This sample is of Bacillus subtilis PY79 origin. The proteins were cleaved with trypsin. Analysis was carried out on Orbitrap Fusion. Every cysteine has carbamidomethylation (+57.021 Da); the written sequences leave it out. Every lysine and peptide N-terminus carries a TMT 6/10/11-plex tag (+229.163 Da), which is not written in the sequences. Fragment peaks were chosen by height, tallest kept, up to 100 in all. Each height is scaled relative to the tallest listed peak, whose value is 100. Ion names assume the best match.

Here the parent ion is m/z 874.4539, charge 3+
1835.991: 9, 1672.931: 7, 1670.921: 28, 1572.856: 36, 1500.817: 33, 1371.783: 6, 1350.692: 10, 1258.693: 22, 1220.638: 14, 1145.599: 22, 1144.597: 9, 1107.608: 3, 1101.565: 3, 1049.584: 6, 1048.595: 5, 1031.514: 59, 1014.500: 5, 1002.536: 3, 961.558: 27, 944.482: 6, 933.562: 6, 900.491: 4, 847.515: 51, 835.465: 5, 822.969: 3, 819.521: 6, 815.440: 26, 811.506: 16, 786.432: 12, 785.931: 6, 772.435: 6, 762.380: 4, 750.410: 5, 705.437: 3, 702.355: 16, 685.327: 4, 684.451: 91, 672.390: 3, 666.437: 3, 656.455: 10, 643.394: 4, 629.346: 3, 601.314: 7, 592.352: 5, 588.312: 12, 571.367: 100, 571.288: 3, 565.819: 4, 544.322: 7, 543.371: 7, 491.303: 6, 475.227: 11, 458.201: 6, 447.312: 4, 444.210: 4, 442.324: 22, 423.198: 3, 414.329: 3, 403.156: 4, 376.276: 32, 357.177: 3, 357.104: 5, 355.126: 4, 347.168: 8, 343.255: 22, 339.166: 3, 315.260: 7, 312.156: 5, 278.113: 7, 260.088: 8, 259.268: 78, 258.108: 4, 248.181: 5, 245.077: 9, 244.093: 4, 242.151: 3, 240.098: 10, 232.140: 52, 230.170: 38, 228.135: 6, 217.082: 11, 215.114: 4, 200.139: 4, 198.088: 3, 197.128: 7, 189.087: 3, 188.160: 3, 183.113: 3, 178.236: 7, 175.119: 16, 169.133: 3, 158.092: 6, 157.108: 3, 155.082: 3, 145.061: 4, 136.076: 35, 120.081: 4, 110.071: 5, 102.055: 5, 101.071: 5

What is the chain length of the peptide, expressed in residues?
The peptide is 21 residues long.

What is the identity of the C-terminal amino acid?
That is arginine (R).

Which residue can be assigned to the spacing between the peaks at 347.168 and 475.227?
The interval measures 128.059 and matches glutamine (Q), residue mass 128.059.

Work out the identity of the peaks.
ion	m/z
y1+ +R	175.119
y2+ +G	232.140
y3+ +D	347.168
y4+ +Q	475.227
y5+ +I	588.312
y6+ +N	702.355
y7+ +L	815.440
y8+ +E	944.482
y9+ +S	1031.514
y10+ +I	1144.597
b1+ +L	343.255
b2+ +V	442.324
b3+ +E	571.367
b4+ +I	684.451
b5+ +Y	847.515
b6+ +N	961.558
b7+ +S	1048.595
b9+ +GD	1220.638
y1-H2O+	157.108
y1-NH3+	158.092
y2-NH3+	215.114
y4-NH3+	458.201
y5-NH3+	571.288
y6-NH3+	685.327
b4-H2O+	666.437
a1+	315.260
a2+	414.329
a3+	543.371
a4+	656.455
a5+	819.521
a6+	933.562
internal SG	145.061
internal SE-CO	189.087
internal LN-CO	200.139
internal SE	217.082
internal LN	228.135
internal EQ-H2O	240.098
internal QI	242.151
internal QD	244.093
internal DE	245.077
internal EQ	258.108
internal SGD	260.088
internal YN	278.113
internal ELN-H2O	339.166
internal ELN	357.177
internal SELN	444.210
immonium Q	101.071
immonium E	102.055
immonium Y	136.076
tag ion	230.170

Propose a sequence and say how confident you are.
1. LVEIYNSGDEQISELNIQDGR (90%)
Probable second peptide in the scan: SNEPDKQIEAVYVVTDEDTQEVQAGLR (4+), giving y5+ 544.322, y6+ 643.394, y7+ 772.435, y8+ 900.491